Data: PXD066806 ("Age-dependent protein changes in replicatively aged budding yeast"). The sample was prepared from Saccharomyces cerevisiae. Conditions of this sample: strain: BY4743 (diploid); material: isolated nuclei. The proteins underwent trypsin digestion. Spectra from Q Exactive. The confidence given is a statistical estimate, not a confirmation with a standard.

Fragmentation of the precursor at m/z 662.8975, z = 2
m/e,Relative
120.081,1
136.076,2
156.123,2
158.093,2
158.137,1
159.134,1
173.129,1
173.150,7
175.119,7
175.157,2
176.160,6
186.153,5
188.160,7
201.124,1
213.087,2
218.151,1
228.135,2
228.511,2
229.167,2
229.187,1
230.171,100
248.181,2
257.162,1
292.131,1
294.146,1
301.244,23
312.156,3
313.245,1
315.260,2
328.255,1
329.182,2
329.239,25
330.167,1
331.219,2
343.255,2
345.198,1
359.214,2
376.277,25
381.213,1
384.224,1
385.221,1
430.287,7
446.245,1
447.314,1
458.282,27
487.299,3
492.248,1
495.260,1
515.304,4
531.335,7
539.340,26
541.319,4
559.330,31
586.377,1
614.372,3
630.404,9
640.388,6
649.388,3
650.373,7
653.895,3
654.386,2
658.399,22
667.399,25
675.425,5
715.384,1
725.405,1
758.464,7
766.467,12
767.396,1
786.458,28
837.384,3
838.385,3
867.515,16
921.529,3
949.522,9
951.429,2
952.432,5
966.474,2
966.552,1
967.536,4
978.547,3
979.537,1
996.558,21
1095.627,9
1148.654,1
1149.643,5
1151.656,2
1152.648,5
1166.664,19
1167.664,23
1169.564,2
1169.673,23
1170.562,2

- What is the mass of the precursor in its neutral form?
  Neutral mass: 1323.780 Da; formula: (m/z − 1.00728) × 2.

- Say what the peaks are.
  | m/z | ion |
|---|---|
| 230.171 | whole tag |
| 559.330 | b3 |
| 786.458 | b5 |
| 458.282 | b2 |
| 539.340 | y2 |
| 667.399 | y3 |
| 376.277 | y1 |
| 329.239 | b1 |
| 301.244 | a1 |
| 658.399 | b4 |
| 996.558 | y6 |
| 867.515 | y5 |
| 766.467 | y4 |
| 630.404 | a4 |
| 949.522 | b6 |
| 430.287 | a2 |
| 531.335 | a3 |
| 758.464 | a5 |
| 650.373 | y3-NH3 |
| 640.388 | b4-H2O |
| 541.319 | b3-H2O |
| 649.388 | y3-H2O |
| 978.547 | y6-H2O |
| 653.895 | p-H2O++ |
| 312.156 | internal-ETV-H2O |
| 921.529 | a6 |
| 654.386 | p-NH3++ |
| 136.076 | immonium Y |
| 228.135 | internal-VQ |
| 329.182 | internal-TVQ |
| 979.537 | y6-NH3 |
| 492.248 | internal-TVQY |
| 201.124 | internal-TV |
| 173.129 | internal-TV-CO |
| 330.167 | internal-ETV |
| 292.131 | internal-QY |

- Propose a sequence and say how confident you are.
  {"[TMT6plex]-VETVQYK[TMT6plex]": 0.99}

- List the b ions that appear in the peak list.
  b1, b2, b3, b4, b5 and b6.

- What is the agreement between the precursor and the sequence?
  Theoretical m/z 662.8975; mass error 0.0 ppm.

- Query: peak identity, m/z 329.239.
  That's b1 at m/z 329.239, in other words the first residue (V), charge 1+.